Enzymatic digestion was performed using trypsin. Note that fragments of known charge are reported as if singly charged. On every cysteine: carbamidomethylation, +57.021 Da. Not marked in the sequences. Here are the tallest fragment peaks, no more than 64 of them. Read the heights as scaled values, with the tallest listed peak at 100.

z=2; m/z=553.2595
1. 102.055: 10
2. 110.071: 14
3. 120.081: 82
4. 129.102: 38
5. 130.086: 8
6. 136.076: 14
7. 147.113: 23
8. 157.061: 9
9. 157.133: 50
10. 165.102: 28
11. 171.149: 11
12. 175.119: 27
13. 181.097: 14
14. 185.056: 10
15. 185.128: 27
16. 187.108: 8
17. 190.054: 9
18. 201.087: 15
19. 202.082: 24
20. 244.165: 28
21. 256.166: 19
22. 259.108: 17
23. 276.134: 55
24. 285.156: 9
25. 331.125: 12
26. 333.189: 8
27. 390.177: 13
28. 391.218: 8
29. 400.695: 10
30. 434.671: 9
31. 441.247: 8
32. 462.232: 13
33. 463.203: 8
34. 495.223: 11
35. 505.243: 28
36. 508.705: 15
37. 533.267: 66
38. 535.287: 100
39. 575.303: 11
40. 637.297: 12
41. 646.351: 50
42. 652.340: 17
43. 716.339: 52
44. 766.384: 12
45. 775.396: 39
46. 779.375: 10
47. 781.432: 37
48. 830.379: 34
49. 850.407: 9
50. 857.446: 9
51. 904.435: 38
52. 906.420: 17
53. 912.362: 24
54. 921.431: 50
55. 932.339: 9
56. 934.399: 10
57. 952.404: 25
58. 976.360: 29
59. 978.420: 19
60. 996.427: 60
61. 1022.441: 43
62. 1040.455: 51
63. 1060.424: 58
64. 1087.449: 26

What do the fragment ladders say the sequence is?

For the precursor at m/z 553.2595 in charge state 2+, the neutral mass is 1104.504 Da.

y series from the C-terminal end, starting value H2O + H+ (19.018):
y1 175.119: +156.101 = R
y3 333.189: +158.070 = perhaps A + S, or G + T (order unknown)
y4 462.232: +129.043 = E
y5 533.267: +71.035 = A
y6 646.351: +113.084 = L/I
y7 775.396: +129.045 = E
y8 904.435: +129.039 = E
From the last y ion to the intact peptide (MH+): 201.08 = perhaps N + S (order unknown)

b fragments, read from the N-terminus, starting with one proton (1.007):
b2 202.082: +201.075 = perhaps N + S (order unknown)
b3 331.125: +129.043 = E

From these steps alone: <gap 201.075>EELAE<gap 158.070>R. I and L are not distinguished.

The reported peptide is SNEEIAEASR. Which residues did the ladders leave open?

SN weighs 201.075, for the gap of 201.075.
AS weighs 158.069, for the gap of 158.070.
The peptide's calculated mass is 1104.505 Da.

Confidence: near certain, 99%
Peak assignments: imm(E) (102.055), y1 (175.119), b2-NH3 (185.056), b2 (202.082), b3 (331.125), y3 (333.189), y4 (462.232), y5 (533.267), y6 (646.351), y7 (775.396), y8 (904.435)